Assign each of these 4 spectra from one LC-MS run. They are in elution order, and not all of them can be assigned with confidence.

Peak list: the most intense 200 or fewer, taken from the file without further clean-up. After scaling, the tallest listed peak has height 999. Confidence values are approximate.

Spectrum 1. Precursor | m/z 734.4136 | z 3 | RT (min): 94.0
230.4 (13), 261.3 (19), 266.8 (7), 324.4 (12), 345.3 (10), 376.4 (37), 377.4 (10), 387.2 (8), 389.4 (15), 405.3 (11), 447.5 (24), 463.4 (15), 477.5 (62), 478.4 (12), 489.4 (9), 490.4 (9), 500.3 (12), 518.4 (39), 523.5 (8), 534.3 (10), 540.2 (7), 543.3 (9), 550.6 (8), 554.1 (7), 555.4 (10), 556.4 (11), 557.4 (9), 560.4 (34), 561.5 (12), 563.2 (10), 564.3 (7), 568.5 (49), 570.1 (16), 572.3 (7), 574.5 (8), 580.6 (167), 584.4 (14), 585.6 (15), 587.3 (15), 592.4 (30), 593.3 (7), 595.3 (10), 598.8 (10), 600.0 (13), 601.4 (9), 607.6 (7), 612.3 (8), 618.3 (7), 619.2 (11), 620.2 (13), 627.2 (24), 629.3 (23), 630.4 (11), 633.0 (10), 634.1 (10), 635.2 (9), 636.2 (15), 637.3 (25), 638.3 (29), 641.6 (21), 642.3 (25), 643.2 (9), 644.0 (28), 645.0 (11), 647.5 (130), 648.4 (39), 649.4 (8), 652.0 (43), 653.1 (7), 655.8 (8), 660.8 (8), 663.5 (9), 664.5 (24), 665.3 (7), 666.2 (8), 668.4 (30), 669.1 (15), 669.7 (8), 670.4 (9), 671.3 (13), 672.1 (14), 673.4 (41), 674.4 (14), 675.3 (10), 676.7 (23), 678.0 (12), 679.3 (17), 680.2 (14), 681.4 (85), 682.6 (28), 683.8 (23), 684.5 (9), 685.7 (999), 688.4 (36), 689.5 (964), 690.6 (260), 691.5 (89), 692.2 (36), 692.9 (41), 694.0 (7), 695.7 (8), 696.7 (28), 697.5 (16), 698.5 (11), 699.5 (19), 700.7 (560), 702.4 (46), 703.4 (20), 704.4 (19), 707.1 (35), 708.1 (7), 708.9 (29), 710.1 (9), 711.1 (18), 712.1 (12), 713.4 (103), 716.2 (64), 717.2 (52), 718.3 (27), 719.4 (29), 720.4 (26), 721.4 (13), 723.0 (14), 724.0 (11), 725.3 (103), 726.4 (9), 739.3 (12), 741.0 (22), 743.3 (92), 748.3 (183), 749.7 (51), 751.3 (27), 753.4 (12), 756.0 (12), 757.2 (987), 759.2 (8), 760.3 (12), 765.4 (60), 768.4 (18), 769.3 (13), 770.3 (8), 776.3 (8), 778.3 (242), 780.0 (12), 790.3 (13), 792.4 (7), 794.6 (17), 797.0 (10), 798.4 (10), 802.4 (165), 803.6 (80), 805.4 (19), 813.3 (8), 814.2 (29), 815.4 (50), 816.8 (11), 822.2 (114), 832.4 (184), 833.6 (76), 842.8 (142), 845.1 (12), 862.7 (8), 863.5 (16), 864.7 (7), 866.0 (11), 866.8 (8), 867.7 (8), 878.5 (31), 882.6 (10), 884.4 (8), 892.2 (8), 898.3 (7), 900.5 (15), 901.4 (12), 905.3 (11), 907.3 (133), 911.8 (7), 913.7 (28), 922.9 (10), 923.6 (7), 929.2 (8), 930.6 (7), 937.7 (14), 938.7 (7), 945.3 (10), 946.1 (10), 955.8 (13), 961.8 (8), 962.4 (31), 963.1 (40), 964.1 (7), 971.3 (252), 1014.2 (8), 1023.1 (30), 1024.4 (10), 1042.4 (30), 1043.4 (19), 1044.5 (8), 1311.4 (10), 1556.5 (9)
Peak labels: y1 (376.4), y2 (477.5), y3 (592.4), y4 (689.5), y5 (802.4), y6++ (580.6), y7++ (637.3), y8++ (685.7), y9++ (749.7), y10++ (778.3), y11++ (842.8), y12++ (907.3), y13++ (971.3), b4 (518.4), b5 (647.5), b7 (832.4), b9 (1042.4), b10++ (700.7), b11++ (757.2), b14++ (913.7), b5-H2O (629.3), b7-NH3 (815.4), b11-H2O++ or b11-NH3++ (748.3), y1 13C (377.4), y2 13C (478.4), y3 13C (593.3), b5-H2O 13C (630.4), b5 13C (648.4), y4 13C (690.6), b9 13C (1043.4)
Leading candidate: IM[+15.9949]QEEGQPLK[+229.1629]LPDTK[+229.1629] [99%]
Modifications: oxidation on M2, a TMT 6/10/11-plex tag on K10 and a TMT 6/10/11-plex tag on K15
Error: +0.5 ppm
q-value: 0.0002
Order not shown by the fragments: I1-M2

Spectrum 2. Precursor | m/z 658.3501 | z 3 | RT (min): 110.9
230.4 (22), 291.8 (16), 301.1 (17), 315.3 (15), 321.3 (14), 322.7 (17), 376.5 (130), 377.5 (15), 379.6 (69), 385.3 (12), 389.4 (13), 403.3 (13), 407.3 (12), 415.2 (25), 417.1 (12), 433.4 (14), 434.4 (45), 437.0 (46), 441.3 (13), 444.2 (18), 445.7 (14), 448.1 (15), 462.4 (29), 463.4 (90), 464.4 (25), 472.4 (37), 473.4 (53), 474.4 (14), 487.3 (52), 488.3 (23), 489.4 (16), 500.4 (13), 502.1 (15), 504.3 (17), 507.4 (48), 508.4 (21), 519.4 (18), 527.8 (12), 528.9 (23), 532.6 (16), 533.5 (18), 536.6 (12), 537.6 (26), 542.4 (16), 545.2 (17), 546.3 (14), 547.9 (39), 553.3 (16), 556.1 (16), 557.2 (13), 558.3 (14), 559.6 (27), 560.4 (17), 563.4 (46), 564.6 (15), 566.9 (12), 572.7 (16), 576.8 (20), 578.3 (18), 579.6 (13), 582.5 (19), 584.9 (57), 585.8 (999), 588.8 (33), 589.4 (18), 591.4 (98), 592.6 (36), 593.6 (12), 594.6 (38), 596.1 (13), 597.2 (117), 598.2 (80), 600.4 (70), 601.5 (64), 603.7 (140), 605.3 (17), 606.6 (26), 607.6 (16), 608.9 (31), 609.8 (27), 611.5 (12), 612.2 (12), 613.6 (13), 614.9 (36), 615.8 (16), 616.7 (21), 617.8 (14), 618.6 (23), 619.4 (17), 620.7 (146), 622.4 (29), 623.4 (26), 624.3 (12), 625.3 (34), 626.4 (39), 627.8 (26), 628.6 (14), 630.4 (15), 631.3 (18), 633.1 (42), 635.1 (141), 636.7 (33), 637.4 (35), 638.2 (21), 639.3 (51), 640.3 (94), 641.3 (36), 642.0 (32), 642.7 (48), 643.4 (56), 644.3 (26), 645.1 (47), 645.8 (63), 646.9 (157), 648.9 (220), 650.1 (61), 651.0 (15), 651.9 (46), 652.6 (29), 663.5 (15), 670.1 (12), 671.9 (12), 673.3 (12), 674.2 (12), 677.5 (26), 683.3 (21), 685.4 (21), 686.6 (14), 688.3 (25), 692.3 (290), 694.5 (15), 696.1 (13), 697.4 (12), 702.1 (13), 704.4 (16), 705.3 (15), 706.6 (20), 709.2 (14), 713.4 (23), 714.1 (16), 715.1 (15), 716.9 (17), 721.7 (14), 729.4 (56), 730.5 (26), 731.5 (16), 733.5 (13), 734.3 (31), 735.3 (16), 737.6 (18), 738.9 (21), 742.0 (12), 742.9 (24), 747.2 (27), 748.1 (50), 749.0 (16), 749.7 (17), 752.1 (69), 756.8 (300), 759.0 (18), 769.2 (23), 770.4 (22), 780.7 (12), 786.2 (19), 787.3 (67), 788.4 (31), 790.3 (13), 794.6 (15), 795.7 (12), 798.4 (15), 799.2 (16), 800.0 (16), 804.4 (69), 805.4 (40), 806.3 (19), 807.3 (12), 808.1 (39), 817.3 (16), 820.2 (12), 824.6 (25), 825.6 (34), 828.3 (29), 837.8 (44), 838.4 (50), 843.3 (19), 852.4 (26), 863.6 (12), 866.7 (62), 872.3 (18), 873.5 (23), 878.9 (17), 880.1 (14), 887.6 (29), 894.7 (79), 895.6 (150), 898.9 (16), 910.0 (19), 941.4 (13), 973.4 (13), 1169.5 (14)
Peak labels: y1 (376.5), y2 (507.4), y8++ (585.8), y9++ (635.1), y10++ (692.3), y11++ (756.8), y14+++ (597.2), b5 (462.4), b6 (591.4), y1 13C (377.5), y2 13C (508.4), b6 13C (592.6)
Leading candidate: LAGGYENVPTVDIHMK[+229.1629] [99%]
Modifications: a TMT 6/10/11-plex tag on K16
Error: -0.3 ppm
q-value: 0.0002
Order not shown by the fragments: L1-A2, G3-Y5, P9-H14

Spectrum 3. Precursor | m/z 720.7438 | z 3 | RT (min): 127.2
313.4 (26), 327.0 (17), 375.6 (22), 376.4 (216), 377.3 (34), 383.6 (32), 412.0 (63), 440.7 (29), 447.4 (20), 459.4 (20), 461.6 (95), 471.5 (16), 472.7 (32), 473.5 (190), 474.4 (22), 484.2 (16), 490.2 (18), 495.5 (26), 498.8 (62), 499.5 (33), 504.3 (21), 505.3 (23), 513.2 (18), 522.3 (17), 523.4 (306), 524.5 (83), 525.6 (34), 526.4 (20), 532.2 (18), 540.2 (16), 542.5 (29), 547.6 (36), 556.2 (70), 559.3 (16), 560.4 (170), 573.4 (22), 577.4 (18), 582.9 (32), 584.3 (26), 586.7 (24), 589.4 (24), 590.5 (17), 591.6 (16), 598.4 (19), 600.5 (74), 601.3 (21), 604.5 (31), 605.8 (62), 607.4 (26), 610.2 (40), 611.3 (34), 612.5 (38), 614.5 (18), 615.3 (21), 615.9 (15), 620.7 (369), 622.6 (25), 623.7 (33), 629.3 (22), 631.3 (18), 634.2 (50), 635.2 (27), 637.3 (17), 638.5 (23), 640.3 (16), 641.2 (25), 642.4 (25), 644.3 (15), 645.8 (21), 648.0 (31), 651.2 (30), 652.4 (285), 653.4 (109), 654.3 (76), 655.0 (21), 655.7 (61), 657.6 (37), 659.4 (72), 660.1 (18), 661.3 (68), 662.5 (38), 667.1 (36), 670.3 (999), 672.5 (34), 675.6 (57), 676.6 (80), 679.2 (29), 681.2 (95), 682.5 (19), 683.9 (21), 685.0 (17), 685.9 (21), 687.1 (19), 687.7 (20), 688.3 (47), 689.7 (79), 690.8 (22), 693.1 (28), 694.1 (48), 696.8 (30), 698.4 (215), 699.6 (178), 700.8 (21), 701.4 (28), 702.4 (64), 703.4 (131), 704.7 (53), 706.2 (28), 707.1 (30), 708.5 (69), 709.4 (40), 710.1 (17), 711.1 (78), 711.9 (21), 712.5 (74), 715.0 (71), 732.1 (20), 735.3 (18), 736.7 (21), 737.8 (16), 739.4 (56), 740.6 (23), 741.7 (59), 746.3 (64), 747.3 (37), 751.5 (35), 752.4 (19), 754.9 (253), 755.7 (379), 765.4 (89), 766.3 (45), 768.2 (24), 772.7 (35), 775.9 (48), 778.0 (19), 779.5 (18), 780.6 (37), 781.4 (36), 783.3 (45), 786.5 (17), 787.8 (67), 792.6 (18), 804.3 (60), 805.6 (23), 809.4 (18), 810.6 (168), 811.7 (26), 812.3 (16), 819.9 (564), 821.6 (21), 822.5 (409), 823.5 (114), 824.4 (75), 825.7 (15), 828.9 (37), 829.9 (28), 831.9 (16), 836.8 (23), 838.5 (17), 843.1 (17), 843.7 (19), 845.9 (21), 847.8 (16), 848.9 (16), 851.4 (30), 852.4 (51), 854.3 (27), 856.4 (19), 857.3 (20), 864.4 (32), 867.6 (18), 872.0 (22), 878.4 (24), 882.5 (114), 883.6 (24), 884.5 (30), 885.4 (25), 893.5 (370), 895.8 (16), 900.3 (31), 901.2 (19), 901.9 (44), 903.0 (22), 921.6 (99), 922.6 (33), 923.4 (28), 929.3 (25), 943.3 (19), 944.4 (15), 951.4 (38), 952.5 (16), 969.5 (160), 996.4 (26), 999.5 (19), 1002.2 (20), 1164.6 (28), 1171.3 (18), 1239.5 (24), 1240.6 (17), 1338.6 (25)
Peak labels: y1 (376.4), y2 (523.4), y3 (652.4), y4 (765.4), y5 (822.5), y6 (921.6), y6++ (461.6), y8 (1164.6), b3 (600.5), b5 (810.6), b8++ (620.7), b9++ (670.3), b10++ (698.4), b11++ (754.9), b12++ (819.9), y1 13C (377.3), y2 13C (524.5), b3 13C (601.3), y3 13C (653.4), y4 13C (766.3), b5 13C (811.7), y5 13C (823.5), y6 13C (922.6)
Leading candidate: K[+229.1629]LEPIWNEVGLEM[+15.9949]K[+229.1629] [80%]; alternatively [+229.1629]-KLEPIWNEVGLEM[+15.9949]K[+229.1629] [15%]
Positional isomers that this scan does not fully resolve.

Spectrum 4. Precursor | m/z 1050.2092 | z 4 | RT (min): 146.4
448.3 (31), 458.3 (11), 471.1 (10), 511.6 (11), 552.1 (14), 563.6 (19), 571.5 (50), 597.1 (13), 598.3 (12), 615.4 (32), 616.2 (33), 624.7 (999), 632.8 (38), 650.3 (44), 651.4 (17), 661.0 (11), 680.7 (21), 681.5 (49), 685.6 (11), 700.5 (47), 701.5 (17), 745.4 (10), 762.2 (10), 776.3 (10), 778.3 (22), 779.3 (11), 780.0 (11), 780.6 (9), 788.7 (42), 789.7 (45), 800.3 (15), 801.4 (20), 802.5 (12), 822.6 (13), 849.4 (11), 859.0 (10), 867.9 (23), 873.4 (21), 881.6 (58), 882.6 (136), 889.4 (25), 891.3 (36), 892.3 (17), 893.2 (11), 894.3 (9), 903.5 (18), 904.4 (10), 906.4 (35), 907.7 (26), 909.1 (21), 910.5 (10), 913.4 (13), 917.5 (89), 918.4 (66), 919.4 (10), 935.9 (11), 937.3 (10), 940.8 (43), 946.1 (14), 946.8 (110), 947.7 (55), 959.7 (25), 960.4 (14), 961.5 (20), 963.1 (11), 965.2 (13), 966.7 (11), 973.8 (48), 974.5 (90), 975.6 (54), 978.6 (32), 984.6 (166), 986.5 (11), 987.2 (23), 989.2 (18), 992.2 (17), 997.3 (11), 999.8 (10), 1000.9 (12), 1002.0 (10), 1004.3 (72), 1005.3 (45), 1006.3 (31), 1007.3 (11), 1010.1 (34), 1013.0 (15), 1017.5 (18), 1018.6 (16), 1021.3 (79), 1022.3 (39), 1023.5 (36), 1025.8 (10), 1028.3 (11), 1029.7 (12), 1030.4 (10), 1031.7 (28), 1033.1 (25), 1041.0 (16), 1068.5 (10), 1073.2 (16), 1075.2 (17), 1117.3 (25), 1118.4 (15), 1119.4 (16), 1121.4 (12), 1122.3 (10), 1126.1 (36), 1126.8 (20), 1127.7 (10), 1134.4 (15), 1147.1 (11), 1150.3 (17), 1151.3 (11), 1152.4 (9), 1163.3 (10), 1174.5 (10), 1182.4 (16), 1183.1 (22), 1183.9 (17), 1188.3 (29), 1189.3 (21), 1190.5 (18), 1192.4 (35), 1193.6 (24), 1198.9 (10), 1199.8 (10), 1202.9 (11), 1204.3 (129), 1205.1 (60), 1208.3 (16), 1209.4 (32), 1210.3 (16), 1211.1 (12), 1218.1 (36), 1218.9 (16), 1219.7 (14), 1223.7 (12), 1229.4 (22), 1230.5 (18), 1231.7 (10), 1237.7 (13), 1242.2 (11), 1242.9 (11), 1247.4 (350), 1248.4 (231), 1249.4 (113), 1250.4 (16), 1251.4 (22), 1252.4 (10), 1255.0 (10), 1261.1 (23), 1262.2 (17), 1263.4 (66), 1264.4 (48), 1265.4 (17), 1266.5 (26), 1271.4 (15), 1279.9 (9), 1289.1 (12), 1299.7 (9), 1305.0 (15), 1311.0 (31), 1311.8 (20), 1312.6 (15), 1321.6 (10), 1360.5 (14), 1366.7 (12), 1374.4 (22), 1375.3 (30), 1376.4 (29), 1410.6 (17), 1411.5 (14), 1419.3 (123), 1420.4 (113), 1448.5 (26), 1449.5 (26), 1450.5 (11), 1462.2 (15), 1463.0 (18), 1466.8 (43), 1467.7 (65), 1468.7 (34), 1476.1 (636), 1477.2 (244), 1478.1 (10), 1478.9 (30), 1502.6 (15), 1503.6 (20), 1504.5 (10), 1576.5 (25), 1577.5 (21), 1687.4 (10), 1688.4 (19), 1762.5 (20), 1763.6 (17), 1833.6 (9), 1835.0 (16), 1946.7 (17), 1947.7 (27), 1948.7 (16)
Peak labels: y3 (448.3), y5 (650.3), y6 (778.3), y8 (906.4), y9 (1021.3), y11 (1247.4), y11++ (624.7), y19++ (1126.1), y21++ (1218.1), y22++ (1311.0), y23++ (1375.3), y25++ (1467.7), b4 (700.5), b5 (801.4), b8 (1192.4), b9 (1263.4), b11 (1448.5), b12 (1576.5), b14++ (917.5), b22++ (1419.3), b23++ (1476.1), y9-NH3 (1004.3), y11-H2O (1229.4), y5 13C (651.4), b4 13C (701.5), y6 13C (779.3), b5 13C (802.5), y9-NH3 13C (1005.3), y9 13C (1022.3), b8 13C (1193.6), y11-H2O 13C (1230.5), y11 13C (1248.4), b9 13C (1264.4), b11 13C (1449.5), b12 13C (1577.5)
Leading candidate: [+229.1629]-DLIETC[+57.0215]C[+57.0215]AAGQQWAIDNDEC[+57.0215]QEIPEN[+0.9840]GAQSDIC[+57.0215]R isolated at M+1 [90%]
Modifications: a TMT 6/10/11-plex tag on the N-terminus, carbamidomethylation on C6, carbamidomethylation on C7, carbamidomethylation on C20, deamidation on N26 and carbamidomethylation on C33
Order not shown by the fragments: D1-E4, C6-A8, G10-Q11, D16-E22, P24-E25, G27-A28, S30-D31, I32-R34

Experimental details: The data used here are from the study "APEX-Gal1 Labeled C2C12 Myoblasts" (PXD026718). Species: Mus musculus. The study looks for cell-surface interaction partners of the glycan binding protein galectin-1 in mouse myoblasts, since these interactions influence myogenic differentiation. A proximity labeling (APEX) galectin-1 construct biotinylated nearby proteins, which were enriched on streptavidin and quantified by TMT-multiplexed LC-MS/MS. Experimental condition: strain: C2C12; material: myoblast cells; treatment: APEX-galectin-1 proximity labeling; extract: streptavidin enrichment of biotinylated proteins. The peptides come from proteins digested with trypsin. The spectra come from Orbitrap Fusion, and fragmentation was by CID. Fragment m/z values are accurate only to about 0.5.